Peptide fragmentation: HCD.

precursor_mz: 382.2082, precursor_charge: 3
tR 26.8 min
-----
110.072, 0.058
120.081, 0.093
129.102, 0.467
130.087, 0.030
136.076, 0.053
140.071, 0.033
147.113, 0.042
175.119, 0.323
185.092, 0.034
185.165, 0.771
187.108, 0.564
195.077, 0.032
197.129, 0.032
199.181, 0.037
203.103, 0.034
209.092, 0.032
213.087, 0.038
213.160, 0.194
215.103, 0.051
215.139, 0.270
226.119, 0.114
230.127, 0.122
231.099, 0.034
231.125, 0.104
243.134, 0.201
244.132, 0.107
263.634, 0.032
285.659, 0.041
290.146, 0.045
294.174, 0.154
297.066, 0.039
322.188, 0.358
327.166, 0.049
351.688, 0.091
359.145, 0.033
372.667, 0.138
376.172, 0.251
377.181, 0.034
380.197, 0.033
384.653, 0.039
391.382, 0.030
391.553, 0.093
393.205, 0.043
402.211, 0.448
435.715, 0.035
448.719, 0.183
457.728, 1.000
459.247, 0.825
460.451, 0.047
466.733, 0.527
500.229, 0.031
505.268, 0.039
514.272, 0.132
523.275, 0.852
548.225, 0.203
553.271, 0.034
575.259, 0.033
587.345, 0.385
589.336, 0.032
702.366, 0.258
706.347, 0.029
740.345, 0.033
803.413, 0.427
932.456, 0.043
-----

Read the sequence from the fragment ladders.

Precursor (3+) at m/z 382.2082: neutral mass 1143.603 Da.

The y series goes from the C-terminus, and its starting value is water plus a proton (19.018):
y1 175.119: +156.101 = R
y2 322.188: +147.069 = F
y3 459.247: +137.059 = H
y4 587.345: +128.098 = K
y5 702.366: +115.021 = D
y6 803.413: +101.047 = T
y7 932.456: +129.043 = E
Difference between MH+ and the last y ion: 212.15 = a mass that would fit L/I + V

That gives [212.15 Da]ETDKHFR; these steps do not settle the rest.

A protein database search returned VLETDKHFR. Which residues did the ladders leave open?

Gap 212.15 -> VL (212.152)
Calculated mass 1143.604 Da; observed 1143.603 Da.

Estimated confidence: 99%
Interpreted peaks: 110.07 imm(H); 120.08 imm(F); 175.12 y_1; 185.17 a_2; 203.10 internal ET-CO; 213.09 internal ET-H2O; 213.16 b_2; 215.14 internal LE-CO; 230.13 y_3²⁺; 231.10 internal ET; 243.13 internal LE; 244.13 internal DK; 285.66 y_4-NH3²⁺; 294.17 y_4²⁺; 322.19 y_2; 351.69 y_5²⁺; 393.21 y_6-H2O²⁺; 402.21 y_6²⁺; 457.73 y_7-H2O²⁺; 459.25 y_3; 466.73 y_7²⁺; 514.27 y_8-H2O²⁺; 523.28 y_8²⁺; 587.35 y_4; 702.37 y_5; 803.41 y_6; 932.46 y_7